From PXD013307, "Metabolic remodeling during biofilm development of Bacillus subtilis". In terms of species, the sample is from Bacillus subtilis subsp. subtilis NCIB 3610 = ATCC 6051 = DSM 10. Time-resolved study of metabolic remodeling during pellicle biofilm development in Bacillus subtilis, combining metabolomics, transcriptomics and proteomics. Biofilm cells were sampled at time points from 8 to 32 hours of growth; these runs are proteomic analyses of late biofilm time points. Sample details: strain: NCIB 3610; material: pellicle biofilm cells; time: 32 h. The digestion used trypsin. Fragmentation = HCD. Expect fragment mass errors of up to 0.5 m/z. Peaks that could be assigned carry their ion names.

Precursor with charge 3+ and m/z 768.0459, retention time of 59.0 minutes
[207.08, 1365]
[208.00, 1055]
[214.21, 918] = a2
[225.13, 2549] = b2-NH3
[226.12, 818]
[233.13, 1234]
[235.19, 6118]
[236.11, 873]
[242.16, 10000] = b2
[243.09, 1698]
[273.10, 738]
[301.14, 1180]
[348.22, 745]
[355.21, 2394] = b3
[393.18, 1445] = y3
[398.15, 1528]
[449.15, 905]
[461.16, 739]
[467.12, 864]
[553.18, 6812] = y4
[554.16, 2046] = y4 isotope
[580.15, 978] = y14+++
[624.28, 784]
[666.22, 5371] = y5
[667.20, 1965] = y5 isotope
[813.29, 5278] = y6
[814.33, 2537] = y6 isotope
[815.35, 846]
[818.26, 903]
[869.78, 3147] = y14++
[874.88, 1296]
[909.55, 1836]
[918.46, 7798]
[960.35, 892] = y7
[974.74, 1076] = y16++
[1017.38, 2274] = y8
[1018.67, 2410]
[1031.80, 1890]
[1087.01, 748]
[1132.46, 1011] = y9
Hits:
1) LQILPHYFGTDGFFIC[+57.0215]SMR, 0.99
Modified residues: carbamidomethylation on C16 | Theoretical neutral mass: 2301.1075 Da | Cleavages seen: 10 of 18 | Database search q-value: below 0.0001 | From protein: Probable ribosomal RNA small subunit methyltransferase B (rsmB, P94464) | Neutral mass: 2301.116 Da | Stretches of unproven order: L1-Q2, L4-P5, H6-T10, S17-R19